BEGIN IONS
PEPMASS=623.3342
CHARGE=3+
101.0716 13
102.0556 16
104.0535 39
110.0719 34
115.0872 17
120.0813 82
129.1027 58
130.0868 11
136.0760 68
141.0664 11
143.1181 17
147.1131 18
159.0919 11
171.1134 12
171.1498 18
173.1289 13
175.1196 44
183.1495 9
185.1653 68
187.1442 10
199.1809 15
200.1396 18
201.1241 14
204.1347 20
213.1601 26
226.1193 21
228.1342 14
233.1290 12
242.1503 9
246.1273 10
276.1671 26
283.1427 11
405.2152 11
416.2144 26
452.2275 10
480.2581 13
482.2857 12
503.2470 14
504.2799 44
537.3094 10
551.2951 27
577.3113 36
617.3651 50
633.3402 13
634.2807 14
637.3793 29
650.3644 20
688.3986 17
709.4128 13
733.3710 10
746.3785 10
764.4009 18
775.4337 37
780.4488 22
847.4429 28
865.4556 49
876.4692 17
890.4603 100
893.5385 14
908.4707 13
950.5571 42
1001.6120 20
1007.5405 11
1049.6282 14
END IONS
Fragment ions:
- 102.06: immonium E
- 110.07: immonium H
- 175.12: y1
- 200.14: a2
- 228.13: b2
- 276.17: y2
- 405.22: y3
- 452.23: b4
- 504.28: y4
- 551.30: b5
- 617.37: y5
- 633.34: b6-17
- 650.36: b6
- 688.40: y6
- 764.40: b7
- 775.43: y7
- 847.44: b16^2
- 865.46: b8
- 890.46: y8
Top candidate: NLSHVVNTIDSAIVETR, 99%
Theoretical neutral mass: 1866.9799 Da; Precursor mass error: +0.4 ppm; Explained intensity: 38%; Bond coverage: 14 of 16; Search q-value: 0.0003; Taxon: Trypanosoma brucei; Residues whose order the peaks leave open: N1-L2, S3-H4

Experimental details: Organism of origin: Trypanosoma brucei. Sample details: material: cells; time: bloodstream form. Digestion of the proteins employed trypsin. The spectra were recorded on Q Exactive. The peak lists were processed by MaxQuant, which moves fragments of known charge to their 1+ m/z.